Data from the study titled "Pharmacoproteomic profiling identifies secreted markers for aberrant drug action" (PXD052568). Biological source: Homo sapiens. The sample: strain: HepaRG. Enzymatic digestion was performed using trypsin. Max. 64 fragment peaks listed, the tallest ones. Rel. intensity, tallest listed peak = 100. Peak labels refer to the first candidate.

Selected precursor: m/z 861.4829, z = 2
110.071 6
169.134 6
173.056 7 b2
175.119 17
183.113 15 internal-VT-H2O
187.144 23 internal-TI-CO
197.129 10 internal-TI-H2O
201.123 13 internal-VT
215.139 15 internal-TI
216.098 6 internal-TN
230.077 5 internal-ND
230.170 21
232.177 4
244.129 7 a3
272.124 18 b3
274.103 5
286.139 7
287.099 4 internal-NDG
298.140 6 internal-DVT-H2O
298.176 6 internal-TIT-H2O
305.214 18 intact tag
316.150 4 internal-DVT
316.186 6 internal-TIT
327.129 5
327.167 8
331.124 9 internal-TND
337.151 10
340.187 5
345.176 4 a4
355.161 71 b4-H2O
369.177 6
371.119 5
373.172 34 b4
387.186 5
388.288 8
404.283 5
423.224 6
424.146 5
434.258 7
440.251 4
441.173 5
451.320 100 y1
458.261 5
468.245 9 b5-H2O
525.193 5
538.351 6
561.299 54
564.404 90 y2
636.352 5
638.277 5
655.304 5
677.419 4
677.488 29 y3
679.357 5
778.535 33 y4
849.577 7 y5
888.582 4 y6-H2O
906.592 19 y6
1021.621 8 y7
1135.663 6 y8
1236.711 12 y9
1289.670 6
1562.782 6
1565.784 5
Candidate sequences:
* GDVTITNDGATILK[TMTpro]: 99%
Elemental formula: C68[13C]7H129N17[15N]2O26; Monoisotopic mass: 1720.9532 Da; Error: -1.1 ppm; Intensity explained: 70%; Precursor neutral mass: 1720.951 Da